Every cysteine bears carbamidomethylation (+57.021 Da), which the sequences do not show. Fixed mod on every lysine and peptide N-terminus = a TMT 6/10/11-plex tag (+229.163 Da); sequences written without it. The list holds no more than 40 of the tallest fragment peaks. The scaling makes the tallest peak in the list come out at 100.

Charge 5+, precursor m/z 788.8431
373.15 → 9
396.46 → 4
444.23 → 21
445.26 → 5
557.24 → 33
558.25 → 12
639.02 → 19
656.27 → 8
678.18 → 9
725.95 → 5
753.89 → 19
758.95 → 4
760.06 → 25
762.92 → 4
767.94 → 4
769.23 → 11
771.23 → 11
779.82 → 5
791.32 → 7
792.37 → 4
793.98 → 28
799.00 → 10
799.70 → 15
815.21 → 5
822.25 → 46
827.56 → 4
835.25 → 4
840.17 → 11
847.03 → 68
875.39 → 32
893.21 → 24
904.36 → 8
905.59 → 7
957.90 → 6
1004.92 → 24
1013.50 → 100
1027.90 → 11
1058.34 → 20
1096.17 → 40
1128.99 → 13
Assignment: TLAYLLPAIVHINHQPYLERGDGPICLVLAPTR - 90%
Formula: C178[13C]4H292N47[15N]O47S
Monoisotopic mass: 3939.1760 Da
Matched intensity: 21%
Backbone bonds with an ion: 8 of 32
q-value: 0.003
Observed mass: 3939.179 Da
Residues whose order the peaks leave open: T1-Y4, P7-I12, N13-L18, E19-C26, L27-V28, L29-A30, P31-R33
Ion assignments: {"y3": 373.15, "y5": 557.24, "y7": 769.23, "y15++": 827.56, "b4": 678.18, "b5": 791.32, "b6": 904.36, "b12++": 767.94, "y4 or b2": 444.23, "y18-H2O++ or b25+++": 1004.92, "y5 isotope": 558.25, "b5 isotope": 792.37}

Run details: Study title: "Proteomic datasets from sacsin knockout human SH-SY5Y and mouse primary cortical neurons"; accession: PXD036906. Species sampled: Mus musculus. Digest: trypsin. The experiment used CID for fragmentation. Fragments were measured at unit resolution, so match them within 0.5 m/z.